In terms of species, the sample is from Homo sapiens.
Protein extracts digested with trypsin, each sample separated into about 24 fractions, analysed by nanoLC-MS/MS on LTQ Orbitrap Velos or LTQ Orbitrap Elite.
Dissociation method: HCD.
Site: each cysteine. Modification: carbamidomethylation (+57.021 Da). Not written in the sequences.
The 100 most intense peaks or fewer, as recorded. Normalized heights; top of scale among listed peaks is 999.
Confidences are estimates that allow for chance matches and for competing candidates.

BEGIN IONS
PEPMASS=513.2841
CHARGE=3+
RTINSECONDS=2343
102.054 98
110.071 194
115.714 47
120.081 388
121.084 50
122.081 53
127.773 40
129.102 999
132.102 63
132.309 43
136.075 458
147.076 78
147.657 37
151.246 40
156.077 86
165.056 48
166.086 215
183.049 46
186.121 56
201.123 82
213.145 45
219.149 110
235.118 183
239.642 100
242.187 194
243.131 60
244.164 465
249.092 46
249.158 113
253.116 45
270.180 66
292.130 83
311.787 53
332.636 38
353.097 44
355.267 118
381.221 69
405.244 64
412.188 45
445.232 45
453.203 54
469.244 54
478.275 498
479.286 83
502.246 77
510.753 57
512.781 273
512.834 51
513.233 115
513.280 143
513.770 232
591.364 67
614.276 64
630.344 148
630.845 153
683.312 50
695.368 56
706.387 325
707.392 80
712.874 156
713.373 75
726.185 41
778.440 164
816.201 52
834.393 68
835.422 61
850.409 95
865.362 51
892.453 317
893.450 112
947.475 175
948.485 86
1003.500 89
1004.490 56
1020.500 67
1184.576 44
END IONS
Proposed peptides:
1. IKIYQGEDLPHPK: 99%
PTMs: none; Chemical formula: C71H112N18O20; Monoisotopic mass: 1536.8300 Da; Mass error: +0.3 ppm; Measured neutral mass: 1536.830 Da; Order not fixed by the main ion series: P12-K13
Annotation: 102.054: imm E; 110.071: imm H; 129.102: y1-H2O; 136.075: imm Y; 235.118: PH internal; 239.642: y4++; 242.187: b2; 244.164: y2; 355.267: b3; 381.221: y3; 405.244: KIY internal; 478.275: y4; 502.246: y9-NH3++; 510.753: y9++; 513.280: precursor+++; 591.364: y5; 706.387: y6; 707.392: y6 M+1; 712.874: y12++; 713.373: y12++ M+1; 835.422: y7; 892.453: y8; 893.450: y8 M+1; 947.475: b8; 948.485: b8 M+1; 1003.500: y9-NH3; 1020.500: y9